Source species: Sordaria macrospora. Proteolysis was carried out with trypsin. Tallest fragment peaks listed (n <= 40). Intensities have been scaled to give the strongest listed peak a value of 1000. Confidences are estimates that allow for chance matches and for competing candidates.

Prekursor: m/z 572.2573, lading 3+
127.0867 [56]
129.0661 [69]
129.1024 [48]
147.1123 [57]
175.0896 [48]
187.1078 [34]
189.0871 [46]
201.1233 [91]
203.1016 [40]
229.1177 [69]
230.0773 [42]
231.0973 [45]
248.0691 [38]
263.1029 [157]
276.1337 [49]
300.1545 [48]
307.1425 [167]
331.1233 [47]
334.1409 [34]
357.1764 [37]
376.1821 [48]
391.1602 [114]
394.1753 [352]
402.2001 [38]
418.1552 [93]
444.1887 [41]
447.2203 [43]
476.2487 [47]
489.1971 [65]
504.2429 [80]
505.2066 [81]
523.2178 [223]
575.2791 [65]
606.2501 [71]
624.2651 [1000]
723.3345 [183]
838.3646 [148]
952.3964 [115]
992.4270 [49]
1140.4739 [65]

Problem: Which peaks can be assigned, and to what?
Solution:
147.1123: y1
307.1425: y2
394.1753: y3
523.2178: y4
624.2651: y5
723.3345: y6
838.3646: y7
952.3964: y8
1140.4739: y10
129.0661: b2
276.1337: b3
391.1602: b4
504.2429: b5
575.2791: b6
992.4270: b10
129.1024: y1-18
505.2066: y4-18
606.2501: y5-18
476.2487: a5
189.0871: ST internal
201.1233: VT internal
203.1016: TE-28 internal
229.1177: DL internal
230.0773: ND internal
231.0973: TE internal
248.0691: SC(cam) internal
263.1029: FD internal
300.1545: DLA internal
331.1233: TND internal
334.1409: AFD internal
418.1552: STND internal
447.2203: AFDL internal

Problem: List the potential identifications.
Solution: GAFDLASTNDVTESC(cam)K
Match probability: 99%

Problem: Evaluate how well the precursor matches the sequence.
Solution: Against the calculated m/z of 572.2578, the error is -0.9 ppm.

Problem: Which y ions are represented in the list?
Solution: y1, y2, y3, y4, y5, y6, y7, y8 and y10.